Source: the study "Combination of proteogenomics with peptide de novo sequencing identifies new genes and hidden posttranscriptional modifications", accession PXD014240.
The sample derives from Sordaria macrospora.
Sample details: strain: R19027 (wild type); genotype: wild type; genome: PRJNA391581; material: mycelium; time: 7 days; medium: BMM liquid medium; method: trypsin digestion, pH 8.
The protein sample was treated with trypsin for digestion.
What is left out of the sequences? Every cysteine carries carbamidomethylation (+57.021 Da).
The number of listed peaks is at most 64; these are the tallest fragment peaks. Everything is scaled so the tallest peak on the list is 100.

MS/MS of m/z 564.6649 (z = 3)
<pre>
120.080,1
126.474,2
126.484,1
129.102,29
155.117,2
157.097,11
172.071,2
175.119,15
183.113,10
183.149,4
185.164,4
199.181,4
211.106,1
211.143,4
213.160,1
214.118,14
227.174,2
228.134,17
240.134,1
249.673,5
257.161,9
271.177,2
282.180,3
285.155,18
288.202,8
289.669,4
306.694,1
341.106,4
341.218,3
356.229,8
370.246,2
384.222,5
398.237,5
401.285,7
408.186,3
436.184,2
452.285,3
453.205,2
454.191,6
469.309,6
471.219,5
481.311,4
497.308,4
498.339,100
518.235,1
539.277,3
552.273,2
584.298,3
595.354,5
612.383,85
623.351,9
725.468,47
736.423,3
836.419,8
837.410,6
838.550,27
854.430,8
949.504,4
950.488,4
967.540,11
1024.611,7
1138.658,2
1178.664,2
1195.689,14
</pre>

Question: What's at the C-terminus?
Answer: Arginine (R)

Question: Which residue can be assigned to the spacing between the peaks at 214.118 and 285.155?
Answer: The residue mass of alanine (A) is 71.037, which matches the gap of 71.037.

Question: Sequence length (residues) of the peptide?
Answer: Number of residues: 17.

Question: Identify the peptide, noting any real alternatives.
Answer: GVGAVLGNGELLNPILR (prob. 99%)

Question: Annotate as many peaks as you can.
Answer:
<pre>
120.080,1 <unassigned>
126.474,2 <unassigned>
126.484,1 <unassigned>
129.102,29 <a2>
155.117,2 <unassigned>
157.097,11 <b2>
172.071,2 <int. GN>
175.119,15 <y1>
183.113,10 <unassigned>
183.149,4 <int. PI-CO>
185.164,4 <int. VL-CO>
199.181,4 <int. LL-CO>
211.106,1 <unassigned>
211.143,4 <int. PI>
213.160,1 <int. VL>
214.118,14 <b3>
227.174,2 <int. LL>
228.134,17 <int. LN>
240.134,1 <unassigned>
249.673,5 <y4^2>
257.161,9 <a4>
271.177,2 <y2-NH3>
282.180,3 <unassigned>
285.155,18 <b4>
288.202,8 <y2>
289.669,4 <unassigned>
306.694,1 <y5^2>
341.106,4 <unassigned>
341.218,3 <int. LLN>
356.229,8 <a5>
370.246,2 <unassigned>
384.222,5 <b5>
398.237,5 <unassigned>
401.285,7 <y3>
408.186,3 <unassigned>
436.184,2 <unassigned>
452.285,3 <unassigned>
453.205,2 <unassigned>
454.191,6 <unassigned>
469.309,6 <a6>
471.219,5 <unassigned>
481.311,4 <y4-NH3>
497.308,4 <b6>
498.339,100 <y4>
518.235,1 <unassigned>
539.277,3 <unassigned>
552.273,2 <unassigned>
584.298,3 <unassigned>
595.354,5 <y5-NH3>
612.383,85 <y5>
623.351,9 <unassigned>
725.468,47 <y6>
736.423,3 <unassigned>
836.419,8 <b10-H2O>
837.410,6 <b10-NH3>
838.550,27 <y7>
854.430,8 <b10>
949.504,4 <b11-H2O>
950.488,4 <b11-NH3>
967.540,11 <unassigned>
1024.611,7 <y9>
1138.658,2 <y10>
1178.664,2 <unassigned>
1195.689,14 <y11>
</pre>